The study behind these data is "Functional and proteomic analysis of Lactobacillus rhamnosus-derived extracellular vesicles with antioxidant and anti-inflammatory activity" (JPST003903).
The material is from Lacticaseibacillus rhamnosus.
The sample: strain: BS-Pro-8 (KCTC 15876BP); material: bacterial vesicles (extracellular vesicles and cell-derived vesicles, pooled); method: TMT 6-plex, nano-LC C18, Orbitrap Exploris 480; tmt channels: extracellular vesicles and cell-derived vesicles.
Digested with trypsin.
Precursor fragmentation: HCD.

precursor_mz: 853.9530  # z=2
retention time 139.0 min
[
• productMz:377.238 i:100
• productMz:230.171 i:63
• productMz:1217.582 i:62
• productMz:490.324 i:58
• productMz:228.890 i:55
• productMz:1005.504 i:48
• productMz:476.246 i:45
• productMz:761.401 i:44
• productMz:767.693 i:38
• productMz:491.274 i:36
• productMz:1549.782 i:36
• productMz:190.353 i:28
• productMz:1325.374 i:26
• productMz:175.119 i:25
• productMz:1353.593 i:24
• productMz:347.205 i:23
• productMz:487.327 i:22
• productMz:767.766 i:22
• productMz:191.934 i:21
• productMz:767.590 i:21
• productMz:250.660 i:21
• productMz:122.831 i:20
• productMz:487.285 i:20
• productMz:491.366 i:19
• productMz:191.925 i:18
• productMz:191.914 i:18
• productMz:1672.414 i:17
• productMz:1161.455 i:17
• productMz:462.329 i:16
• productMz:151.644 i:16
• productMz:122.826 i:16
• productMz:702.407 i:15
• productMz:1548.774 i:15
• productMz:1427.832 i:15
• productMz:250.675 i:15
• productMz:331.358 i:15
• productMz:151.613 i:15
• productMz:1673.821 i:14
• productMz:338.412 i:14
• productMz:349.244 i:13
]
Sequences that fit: {"(tmt)-FIPDGIFPDETAR": "99%"}
Elemental formula: C76[13C]4H120N17[15N]O23; Calculated mass: 1705.8878 Da; Matched intensity: 42%; Bonds covered: 6 of 12; Order not shown by the fragments: P3-D4, G5-D9, T11-A12
Peak annotations: 175.119: y1 | 230.171: cleaved tag | 347.205: y3 | 349.244: a1 | 377.238: b1 | 462.329: a2 | 476.246: y4 | 490.324: b2 | 702.407: b4 | 1005.504: y9 | 1217.582: y11